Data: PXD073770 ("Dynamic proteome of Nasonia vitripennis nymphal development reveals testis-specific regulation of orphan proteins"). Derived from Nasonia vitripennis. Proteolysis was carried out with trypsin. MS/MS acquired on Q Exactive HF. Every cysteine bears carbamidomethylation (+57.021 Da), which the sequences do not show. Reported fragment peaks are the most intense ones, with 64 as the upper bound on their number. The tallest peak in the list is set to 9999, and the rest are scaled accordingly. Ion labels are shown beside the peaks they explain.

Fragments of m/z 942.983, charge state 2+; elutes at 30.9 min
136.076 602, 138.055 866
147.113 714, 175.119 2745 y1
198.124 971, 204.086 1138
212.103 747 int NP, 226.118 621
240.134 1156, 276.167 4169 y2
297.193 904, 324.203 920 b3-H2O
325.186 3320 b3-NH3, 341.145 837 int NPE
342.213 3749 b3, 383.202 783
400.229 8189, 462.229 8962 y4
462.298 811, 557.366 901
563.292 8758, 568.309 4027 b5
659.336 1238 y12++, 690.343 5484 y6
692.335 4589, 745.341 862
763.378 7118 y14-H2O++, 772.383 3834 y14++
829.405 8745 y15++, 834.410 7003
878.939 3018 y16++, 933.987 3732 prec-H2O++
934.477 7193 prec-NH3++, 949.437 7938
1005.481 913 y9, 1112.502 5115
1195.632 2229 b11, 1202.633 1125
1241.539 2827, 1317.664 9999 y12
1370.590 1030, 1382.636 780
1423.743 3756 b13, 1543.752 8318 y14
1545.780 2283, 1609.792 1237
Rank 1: KVNPEPSKLSDLDGETR
Probability: 99%
Mods: none | Calculated monoisotopic mass: 1883.9589 Da | Explained intensity: 61% | Bonds covered: 9 of 16 | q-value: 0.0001 | Taxon: Nasonia vitripennis | Precursor neutral mass: 1883.951 Da | Residues whose order the peaks leave open: P4-E5, P6-K8, L9-D11, L12-D13, G14-E15